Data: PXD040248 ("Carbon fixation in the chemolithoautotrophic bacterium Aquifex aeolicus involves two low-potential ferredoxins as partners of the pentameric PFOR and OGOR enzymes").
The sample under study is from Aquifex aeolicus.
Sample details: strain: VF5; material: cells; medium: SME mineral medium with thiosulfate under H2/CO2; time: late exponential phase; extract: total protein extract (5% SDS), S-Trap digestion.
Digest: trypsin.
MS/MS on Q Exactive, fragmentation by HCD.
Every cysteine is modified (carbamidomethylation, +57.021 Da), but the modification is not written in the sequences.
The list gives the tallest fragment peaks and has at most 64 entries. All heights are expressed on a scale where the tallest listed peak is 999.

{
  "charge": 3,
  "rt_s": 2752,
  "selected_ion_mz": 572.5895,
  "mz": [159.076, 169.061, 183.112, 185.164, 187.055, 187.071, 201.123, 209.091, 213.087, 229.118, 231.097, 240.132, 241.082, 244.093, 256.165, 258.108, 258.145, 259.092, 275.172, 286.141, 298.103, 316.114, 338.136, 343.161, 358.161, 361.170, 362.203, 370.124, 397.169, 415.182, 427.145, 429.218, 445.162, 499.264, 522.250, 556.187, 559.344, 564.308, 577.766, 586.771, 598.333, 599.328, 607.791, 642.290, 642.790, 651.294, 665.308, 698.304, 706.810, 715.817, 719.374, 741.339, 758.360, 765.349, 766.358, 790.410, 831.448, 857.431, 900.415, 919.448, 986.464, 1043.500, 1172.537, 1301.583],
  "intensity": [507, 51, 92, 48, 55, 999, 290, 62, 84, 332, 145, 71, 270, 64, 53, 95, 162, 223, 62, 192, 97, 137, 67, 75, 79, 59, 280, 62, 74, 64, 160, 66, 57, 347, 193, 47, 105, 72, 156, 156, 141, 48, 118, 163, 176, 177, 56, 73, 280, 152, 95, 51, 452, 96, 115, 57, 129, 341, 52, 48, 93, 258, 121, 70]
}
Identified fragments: a2+ = 159.076 | b2-H2O+ = 169.061 | b2+ = 187.071 | int EV-CO = 201.123 | int EV = 229.118 | int EE-CO = 231.097 | int EE-H2O = 241.082 | a3+ = 258.145 | int EE = 259.092 | y2+ = 275.172 | b3+ = 286.141 | int EEG-H2O = 298.103 | int EEG = 316.114 | int EVE = 358.161 | y3+ = 362.203 | b4-H2O+ = 397.169 | b4+ = 415.182 | y7++ = 429.218 | y4+ = 499.264 | y9++ = 522.250 | y10-H2O++ = 577.766 | y10++ = 586.771 | y5+ = 598.333 | y11-H2O++ = 642.290 | y11-NH3++ = 642.790 | y11++ = 651.294 | y12-H2O++ = 706.810 | y12++ = 715.817 | y6-NH3+ = 741.339 | y6+ = 758.360 | y13++ = 765.349 | y7+ = 857.431 | y8+ = 986.464 | y9+ = 1043.500 | y10+ = 1172.537 | y11+ = 1301.583
Candidate: GEVEEEGEVCVHSQK
Confidence in the match: firm, 99%
Mods: only the fixed ones | Formula: C69H110N20O29S | Monoisotopic mass: 1714.7468 Da | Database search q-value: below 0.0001 | Protein: Beta sliding clamp (dnaN, O67725) | Protein positions: 59-73 | Species: Aquifex aeolicus | Observed mass: 1714.747 Da